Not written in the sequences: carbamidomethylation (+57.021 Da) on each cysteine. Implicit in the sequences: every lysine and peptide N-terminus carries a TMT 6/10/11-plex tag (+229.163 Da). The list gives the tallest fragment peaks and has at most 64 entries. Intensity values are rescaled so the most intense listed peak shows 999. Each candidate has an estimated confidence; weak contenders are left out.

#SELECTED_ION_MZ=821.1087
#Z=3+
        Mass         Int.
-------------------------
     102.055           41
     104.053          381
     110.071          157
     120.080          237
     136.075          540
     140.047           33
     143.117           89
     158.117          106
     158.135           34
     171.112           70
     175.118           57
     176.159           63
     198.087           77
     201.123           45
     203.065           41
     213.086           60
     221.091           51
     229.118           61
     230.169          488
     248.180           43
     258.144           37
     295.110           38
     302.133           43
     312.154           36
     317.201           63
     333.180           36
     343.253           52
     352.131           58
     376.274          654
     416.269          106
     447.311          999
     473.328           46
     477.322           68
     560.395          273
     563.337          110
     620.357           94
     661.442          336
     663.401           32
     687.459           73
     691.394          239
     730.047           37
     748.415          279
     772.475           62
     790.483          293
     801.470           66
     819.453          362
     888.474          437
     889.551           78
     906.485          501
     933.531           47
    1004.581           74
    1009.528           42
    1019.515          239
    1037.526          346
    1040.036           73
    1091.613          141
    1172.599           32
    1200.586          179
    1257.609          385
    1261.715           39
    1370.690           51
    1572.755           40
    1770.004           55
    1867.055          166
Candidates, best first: {"SVFGAGASMYGISDVETLAK": "confident, 99%"}
Modified residues: only the fixed ones
Molecular formula: C104[13C]8H179N23[15N]2O34S
Calculated mass: 2460.2976 Da
Mass error: +2.7 ppm
Matched intensity: 86%
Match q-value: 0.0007
Protein match: Peptidase S9 prolyl oligopeptidase catalytic domain-containing protein (NEMVEDRAFT_v1g163628, A7RWV1)
Interpreted peaks: 447.311 -> y2, 376.274 -> y1, 136.075 -> immonium Y, 906.485 -> b8, 230.169 -> intact tag, 888.474 -> b8-H2O, 1257.609 -> b11, 104.053 -> immonium M, 819.453 -> b7, 1037.526 -> b9, 661.442 -> y4, 790.483 -> y5, 748.415 -> b6, 560.395 -> y3, 1019.515 -> b9-H2O, 691.394 -> b5, 120.080 -> immonium F, 1200.586 -> b10, 1091.613 -> y8, 563.337 -> b3, 416.269 -> b2, 620.357 -> b4, 143.117 -> int(GI-CO), 889.551 -> y6, 1004.581 -> y7, 171.112 -> int(GI), 317.201 -> b1, 772.475 -> y5-H2O, 229.118 -> int(VE), 352.131 -> int(MYG), 221.091 -> int(YG), 1370.690 -> b12, 201.123 -> int(IS), 302.133 -> int(SDV), 1009.528 -> a9, 203.065 -> int(SD), 102.055 -> immonium E, 1572.755 -> b14, 1261.715 -> y10, 295.110 -> int(MY), 258.144 -> int(GIS), 1172.599 -> a10, 663.401 -> a5

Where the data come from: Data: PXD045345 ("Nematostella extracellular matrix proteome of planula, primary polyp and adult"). Sample species: Nematostella vectensis. The digestion used trypsin. Spectra were acquired on Q Exactive.